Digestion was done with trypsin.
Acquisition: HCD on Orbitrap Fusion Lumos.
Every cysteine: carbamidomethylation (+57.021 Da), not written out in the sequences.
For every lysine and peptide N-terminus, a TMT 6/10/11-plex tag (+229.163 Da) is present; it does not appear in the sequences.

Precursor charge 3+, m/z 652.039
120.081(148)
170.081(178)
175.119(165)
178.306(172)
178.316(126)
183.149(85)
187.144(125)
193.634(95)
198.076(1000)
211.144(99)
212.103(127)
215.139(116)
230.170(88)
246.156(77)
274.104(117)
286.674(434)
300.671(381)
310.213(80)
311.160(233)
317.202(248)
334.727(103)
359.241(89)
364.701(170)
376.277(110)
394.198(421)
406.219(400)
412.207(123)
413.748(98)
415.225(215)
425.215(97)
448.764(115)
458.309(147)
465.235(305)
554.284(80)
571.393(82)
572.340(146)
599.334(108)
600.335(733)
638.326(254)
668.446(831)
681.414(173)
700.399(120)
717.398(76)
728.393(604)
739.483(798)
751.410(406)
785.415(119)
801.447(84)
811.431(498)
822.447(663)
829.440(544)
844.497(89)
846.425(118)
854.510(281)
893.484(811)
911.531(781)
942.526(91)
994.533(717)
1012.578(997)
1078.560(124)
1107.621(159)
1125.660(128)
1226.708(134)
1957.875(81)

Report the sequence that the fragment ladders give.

Precursor m/z 652.039, charge 3+, neutral mass 1953.095 Da.

For the y series, read from the C-terminus and start from water plus a proton (19.018):
y1 175.119: +156.101 = R
y2 246.156: +71.037 = A
y3 359.241: +113.085 = L/I
y4 458.309: +99.068 = V
y5 571.393: +113.084 = L/I
y6 668.446: +97.053 = P
y7 739.483: +71.037 = A
y8 854.510: +115.027 = D
y9 911.531: +57.021 = G
y10 1012.578: +101.047 = T
y11 1125.660: +113.082 = L/I
y12 1226.708: +101.048 = T
Difference between MH+ and the last y ion: 727.39 = a gap (residues unknown)

b ions in order from the N-terminus, measured from a proton (1.007):
b1 317.202: +316.195 = S with the terminal +229.16
b3 600.335: +283.133 = a gap consistent with P + W
b4 728.393: +128.058 = Q
b5 829.440: +101.047 = T
b6 942.526: +113.086 = L/I

What the steps support is S(283.133 Da)QTLTGDAPLVLAR; they leave the rest open. L is written for L/I.

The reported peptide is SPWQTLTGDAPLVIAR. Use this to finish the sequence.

283.133 = PW (calculated 283.132)
Its calculated mass is 1953.089 Da, and the precursor gives 1953.095.

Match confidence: very high
Annotation: 175.119: y1 | 246.156: y2 | 359.241: y3 | 458.309: y4 | 571.393: y5 | 668.446: y6 | 334.727: y6(2+) | 739.483: y7 | 854.510: y8 | 911.531: y9 | 1012.578: y10 | 1125.660: y11 | 1226.708: y12 | 317.202: b1 | 600.335: b3 | 728.393: b4 | 829.440: b5 | 942.526: b6 | 811.431: b5-H2O | 572.340: a3 | 700.399: a4 | 801.447: a5 | 183.149: int PL-CO | 187.144: int TL-CO | 211.144: int PL | 215.139: int TL | 274.104: int TGD | 310.213: int PLV | 230.170: tag ion